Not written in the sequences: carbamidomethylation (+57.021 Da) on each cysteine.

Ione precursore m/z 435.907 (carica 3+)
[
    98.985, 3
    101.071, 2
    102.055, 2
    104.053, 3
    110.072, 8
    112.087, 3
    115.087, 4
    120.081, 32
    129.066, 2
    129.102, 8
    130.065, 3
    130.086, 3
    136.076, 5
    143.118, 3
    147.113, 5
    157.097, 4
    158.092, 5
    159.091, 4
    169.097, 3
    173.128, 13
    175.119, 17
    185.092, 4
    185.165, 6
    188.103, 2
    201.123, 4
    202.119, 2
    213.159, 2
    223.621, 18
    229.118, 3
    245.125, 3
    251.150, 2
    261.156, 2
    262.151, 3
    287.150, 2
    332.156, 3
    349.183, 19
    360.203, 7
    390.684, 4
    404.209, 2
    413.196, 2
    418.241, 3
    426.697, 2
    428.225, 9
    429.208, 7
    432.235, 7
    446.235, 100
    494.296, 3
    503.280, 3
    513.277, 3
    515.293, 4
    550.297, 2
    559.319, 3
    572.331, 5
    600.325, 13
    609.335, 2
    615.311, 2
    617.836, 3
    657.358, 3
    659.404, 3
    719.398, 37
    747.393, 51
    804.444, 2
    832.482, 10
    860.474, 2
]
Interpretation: (+42.01)-VSAHRPGLPSSR
Probability correct: 99%
PTMs: acetylation on the N-terminus
Protein: Zinc finger, SWIM-type containing 5 (zswim5, A0A8C4GU85)
Neutral mass: 1304.699 Da
Stretches of unproven order: V1-S2, A3-G7
Annotated peaks: 175.12 y1 | 262.15 y2 | 349.18 y3 | 446.24 y4 | 223.62 y4^2 | 559.32 y5 | 229.12 b2 | 747.39 b7 | 860.47 b8 | 158.09 y1-17 | 245.13 y2-17 | 332.16 y3-17 | 428.23 y4-18 | 429.21 y4-17 | 201.12 a2 | 719.40 a7 | 832.48 a8 | 157.10 internal PS-28 | 185.09 internal PS | 110.07 H immonium | 112.09 R-17 immonium

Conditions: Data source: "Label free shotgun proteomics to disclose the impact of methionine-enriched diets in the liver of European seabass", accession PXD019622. Sampled organism(s): Dicentrarchus labrax. Conditions of this sample: material: liver; time: 85 days of feeding. Digestion: trypsin. Spectra from Q Exactive.